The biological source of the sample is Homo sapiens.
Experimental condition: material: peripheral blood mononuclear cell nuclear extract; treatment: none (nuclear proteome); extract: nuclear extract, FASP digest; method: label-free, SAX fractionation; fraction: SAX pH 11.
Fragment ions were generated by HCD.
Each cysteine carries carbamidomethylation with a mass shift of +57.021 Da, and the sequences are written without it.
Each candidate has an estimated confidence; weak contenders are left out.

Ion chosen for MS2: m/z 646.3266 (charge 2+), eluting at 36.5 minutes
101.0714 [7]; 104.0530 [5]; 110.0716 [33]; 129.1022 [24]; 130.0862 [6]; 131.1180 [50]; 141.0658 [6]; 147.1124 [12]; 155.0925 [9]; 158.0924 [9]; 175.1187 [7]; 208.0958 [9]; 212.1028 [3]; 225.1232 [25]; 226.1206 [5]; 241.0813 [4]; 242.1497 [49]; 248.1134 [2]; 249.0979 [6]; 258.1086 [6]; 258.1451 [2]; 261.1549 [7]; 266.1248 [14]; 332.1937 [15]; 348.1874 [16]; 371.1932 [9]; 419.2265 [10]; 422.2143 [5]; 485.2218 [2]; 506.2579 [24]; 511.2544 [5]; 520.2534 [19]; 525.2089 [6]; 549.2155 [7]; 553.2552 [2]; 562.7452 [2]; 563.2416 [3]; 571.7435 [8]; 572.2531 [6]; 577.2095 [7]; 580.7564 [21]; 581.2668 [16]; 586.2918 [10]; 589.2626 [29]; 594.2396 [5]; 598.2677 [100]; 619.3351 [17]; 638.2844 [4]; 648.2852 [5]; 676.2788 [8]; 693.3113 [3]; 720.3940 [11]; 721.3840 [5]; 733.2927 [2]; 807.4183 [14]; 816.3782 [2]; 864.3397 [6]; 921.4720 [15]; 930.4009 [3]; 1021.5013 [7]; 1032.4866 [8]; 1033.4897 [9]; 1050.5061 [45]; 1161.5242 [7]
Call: LQENSTLSASNK, probability 0.99
Mods: none
Error: -2.3 ppm
Share of listed intensity explained: 41%
From protein: Ubiquitin carboxyl-terminal hydrolase 3 (USP3, Q9Y6I4)
Position in protein: 289-300
Protein's organism: Homo sapiens
Precursor neutral mass: 1290.639 Da
Residues the ladder does not order: L1-Q2
Fragment annotation:
ion	m/z
y1	147.1124
y2	261.1549
y3	348.1874
y4	419.2265
y5	506.2579
y6	619.3351
y7	720.3940
y8	807.4183
y9	921.4720
y10	1050.5061
b2	242.1497
b3	371.1932
y1-H2O	129.1022
y1-NH3	130.0862
y10-H2O	1032.4866
y10-NH3	1033.4897
y11-NH3	1161.5242
y11-NH3 2+	581.2668
b2-NH3	225.1232
imm. Q	101.0714